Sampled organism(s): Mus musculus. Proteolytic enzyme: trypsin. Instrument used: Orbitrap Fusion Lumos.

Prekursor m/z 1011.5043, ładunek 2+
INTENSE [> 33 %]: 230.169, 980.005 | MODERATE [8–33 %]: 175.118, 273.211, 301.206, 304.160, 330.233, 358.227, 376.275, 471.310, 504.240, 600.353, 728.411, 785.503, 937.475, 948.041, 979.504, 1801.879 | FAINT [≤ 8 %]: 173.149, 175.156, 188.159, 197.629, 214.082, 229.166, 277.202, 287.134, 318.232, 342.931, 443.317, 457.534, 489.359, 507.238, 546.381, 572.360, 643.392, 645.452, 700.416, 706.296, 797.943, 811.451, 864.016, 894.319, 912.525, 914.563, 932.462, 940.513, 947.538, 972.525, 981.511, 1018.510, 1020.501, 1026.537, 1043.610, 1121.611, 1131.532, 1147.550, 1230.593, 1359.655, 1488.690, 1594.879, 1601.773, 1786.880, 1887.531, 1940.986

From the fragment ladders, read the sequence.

The precursor ion at m/z 1011.5043 carries charge 2+, so its neutral mass is 2020.994 Da.

Reading the y ions from the C-terminus, with water plus a proton (19.018) as the start:
y1 175.118: +156.100 = R
y2 304.160: +129.042 = E
y4 504.240: +200.080 = a mass that would fit A + E
y6 706.296: +202.056 = a mass that would fit D + S
y8 932.462: +226.166 = a gap consistent with L/I + L/I
y10 1147.550: +215.088 = a mass that would fit N + T, or Q + S
MH+ exceeds the last y ion by 874.45, corresponding to a stretch that the mass alone does not identify

Beginning at a proton (1.007), read the b ions from the N-terminus:
b1 358.227: +357.220 = Q with the terminal +229.16
b2 471.310: +113.083 = L/I
b3 600.353: +129.043 = E
b4 728.411: +128.058 = Q

Given the precursor mass, the b ion at 728.411 and the y ion at 1147.550 break bonds that are 147.05 apart: M(+15.99)

From these steps alone: [TMT6plex]-QLEQM[Oxidation][215.088 Da][226.166 Da][202.056 Da][200.080 Da]ER. Leu and Ile weigh the same, so both are written L.

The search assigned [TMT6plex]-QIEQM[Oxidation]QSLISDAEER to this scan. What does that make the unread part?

The gap of 215.088 is QS, calculated 215.091.
The gap of 226.166 is LI, calculated 226.168.
The gap of 202.056 is SD, calculated 202.059.
The gap of 200.080 is AE, calculated 200.080.
Its calculated mass is 2020.994 Da, and the precursor gives 2020.994.

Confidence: very strong
Peaks accounted for:
ion	m/z
y1	175.118
tag ion	230.169
y2-NH3	287.134
y2	304.160
a1	330.233
b1	358.227
a2	443.317
b2	471.310
y4	504.240
a3	572.360
b3	600.353
a4	700.416
y6	706.296
b4	728.411
b5-CH4SO	811.451
y8	932.462
precursor-CH4SO²⁺	979.504
b7-CH4SO	1026.537
y10	1147.550
y11-CH4SO	1230.593